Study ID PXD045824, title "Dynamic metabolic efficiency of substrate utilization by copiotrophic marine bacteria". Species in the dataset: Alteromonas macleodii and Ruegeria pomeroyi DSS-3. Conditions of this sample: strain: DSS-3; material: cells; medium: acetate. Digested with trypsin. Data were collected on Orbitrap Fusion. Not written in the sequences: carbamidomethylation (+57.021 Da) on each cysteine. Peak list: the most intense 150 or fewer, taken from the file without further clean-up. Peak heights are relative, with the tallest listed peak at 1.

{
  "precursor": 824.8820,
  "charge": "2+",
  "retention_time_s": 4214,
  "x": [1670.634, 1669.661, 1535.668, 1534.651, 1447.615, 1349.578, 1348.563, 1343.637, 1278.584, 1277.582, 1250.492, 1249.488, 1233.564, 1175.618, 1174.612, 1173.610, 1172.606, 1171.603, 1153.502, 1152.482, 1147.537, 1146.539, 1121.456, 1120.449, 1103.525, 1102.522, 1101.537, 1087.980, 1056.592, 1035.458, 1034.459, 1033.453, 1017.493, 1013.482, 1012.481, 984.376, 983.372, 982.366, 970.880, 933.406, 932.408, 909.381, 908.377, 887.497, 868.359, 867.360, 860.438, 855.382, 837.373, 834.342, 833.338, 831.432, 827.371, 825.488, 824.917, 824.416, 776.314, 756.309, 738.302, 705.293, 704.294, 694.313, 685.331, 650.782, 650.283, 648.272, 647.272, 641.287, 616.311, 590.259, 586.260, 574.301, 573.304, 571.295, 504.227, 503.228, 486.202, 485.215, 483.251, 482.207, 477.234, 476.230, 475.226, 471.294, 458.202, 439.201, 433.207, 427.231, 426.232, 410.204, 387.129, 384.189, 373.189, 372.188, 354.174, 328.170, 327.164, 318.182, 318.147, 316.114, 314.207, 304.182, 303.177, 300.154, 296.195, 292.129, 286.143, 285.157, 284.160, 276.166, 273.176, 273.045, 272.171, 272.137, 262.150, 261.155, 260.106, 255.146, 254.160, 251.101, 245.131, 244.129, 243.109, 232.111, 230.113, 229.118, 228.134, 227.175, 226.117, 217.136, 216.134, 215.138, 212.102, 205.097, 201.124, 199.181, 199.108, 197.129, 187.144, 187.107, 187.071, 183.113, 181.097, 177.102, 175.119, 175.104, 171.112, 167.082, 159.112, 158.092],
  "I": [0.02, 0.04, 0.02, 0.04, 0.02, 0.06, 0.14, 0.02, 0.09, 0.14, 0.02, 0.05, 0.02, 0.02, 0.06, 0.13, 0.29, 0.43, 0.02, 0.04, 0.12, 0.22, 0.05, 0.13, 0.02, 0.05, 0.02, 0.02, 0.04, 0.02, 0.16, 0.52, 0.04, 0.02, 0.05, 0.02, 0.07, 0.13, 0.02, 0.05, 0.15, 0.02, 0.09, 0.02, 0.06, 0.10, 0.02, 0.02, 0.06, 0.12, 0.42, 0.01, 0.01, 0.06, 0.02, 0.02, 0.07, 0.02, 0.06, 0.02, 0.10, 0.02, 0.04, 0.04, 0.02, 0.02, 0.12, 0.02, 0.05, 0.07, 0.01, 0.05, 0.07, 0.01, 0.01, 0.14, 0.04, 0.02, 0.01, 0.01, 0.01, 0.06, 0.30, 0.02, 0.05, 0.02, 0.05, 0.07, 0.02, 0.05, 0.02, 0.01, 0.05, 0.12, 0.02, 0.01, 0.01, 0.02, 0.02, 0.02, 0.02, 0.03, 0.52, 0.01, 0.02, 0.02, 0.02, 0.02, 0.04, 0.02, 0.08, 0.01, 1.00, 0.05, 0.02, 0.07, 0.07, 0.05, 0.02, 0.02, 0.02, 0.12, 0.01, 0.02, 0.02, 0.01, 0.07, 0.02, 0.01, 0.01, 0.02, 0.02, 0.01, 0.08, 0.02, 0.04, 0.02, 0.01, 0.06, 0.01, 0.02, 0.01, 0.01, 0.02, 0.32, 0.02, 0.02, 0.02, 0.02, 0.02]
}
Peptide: SGVQMITVGEGDGDQR
Assignment confidence: 0.99
Share of listed intensity explained: 47%
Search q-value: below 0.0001
Stretches of unproven order: S1-V3, G13-D14
Fragment matches:
* 158.09 = y1-NH3
* 175.12 = y1
* 183.11 = internal TV-H2O
* 187.07 = internal GE
* 187.14 = internal IT-CO
* 197.13 = internal IT-H2O
* 201.12 = internal TV
* 215.14 = internal IT
* 216.13 = a3
* 217.14 = internal MI-CO
* 226.12 = b3-H2O
* 228.13 = internal VQ
* 232.11 = internal QM-CO
* 244.13 = b3
* 245.13 = internal MI
* 260.11 = internal QM
* 285.16 = internal GVQ
* 296.20 = internal ITV-H2O
* 303.18 = y2
* 304.18 = y2 13C
* 314.21 = internal ITV
* 354.17 = b4-H2O
* 372.19 = b4
* 373.19 = internal QMI
* 458.20 = y4-NH3
* 475.23 = y4
* 476.23 = y4 13C
* 477.23 = y4 13C2
* 485.22 = b5-H2O
* 486.20 = b5-NH3
* 503.23 = b5
* 504.23 = b5 13C
* 590.26 = y5
* 616.31 = b6
* 647.27 = y6
* 648.27 = y6 13C
* 694.31 = y13-H2O^2
* 776.31 = y7
* 833.34 = y8
* 834.34 = y8 13C
* 932.41 = y9
* 933.41 = y9 13C
* 1033.45 = y10
* 1034.46 = y10 13C
* 1035.46 = y10 13C2
* 1146.54 = y11
* 1147.54 = y11 13C
* 1277.58 = y12
* 1278.58 = y12 13C